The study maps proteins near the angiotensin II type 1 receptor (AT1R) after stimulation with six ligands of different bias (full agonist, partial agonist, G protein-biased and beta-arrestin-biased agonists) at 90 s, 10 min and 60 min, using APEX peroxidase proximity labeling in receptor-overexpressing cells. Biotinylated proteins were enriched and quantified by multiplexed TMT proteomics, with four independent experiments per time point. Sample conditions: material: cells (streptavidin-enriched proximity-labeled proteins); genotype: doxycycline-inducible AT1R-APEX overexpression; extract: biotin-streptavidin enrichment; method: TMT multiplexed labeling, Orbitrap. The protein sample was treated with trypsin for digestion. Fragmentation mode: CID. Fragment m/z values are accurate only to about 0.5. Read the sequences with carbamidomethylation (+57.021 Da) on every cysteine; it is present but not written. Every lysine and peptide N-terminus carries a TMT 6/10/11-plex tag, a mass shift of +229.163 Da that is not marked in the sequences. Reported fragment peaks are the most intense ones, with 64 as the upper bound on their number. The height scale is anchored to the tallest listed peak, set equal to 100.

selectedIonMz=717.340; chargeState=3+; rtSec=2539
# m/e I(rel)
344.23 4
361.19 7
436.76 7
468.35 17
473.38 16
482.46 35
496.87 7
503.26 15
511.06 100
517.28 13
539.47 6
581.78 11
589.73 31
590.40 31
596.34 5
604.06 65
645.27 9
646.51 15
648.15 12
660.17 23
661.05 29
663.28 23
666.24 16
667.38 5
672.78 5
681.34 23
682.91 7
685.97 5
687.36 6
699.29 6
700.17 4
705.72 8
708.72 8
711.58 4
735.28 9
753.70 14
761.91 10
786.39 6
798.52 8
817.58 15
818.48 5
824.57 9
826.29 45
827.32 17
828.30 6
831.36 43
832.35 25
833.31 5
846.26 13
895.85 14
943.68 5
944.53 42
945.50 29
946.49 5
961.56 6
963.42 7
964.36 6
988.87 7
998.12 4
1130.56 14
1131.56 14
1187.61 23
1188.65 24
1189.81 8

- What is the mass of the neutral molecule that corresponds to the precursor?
  The value is 2148.998 Da, the product of (m/z − 1.00728) and 3.

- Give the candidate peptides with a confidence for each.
  SGEYCHGWLDAQGVWR, firm, 99%

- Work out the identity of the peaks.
    361.19 y2
  517.28 y4
  645.27 y5
  831.36 y7
  944.53 y8
  1130.56 y9
  1187.61 y10
  663.28 y11++
  824.57 y13++
  503.26 b3
  666.24 b4
  826.29 b5
  963.42 b6
  482.46 b6++
  511.06 b7++
  604.06 b8++
  660.17 b9++
  753.70 b11++
  817.58 b12++
  846.26 b13++
  895.85 b14++
  344.23 y2-NH3
  699.29 y6-NH3
  667.38 b4 iso1
  827.32 b5 iso1
  832.35 y7 iso1
  945.50 y8 iso1

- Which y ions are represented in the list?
  y2, y4, y5, y7, y8, y9, y10, y11 and y13.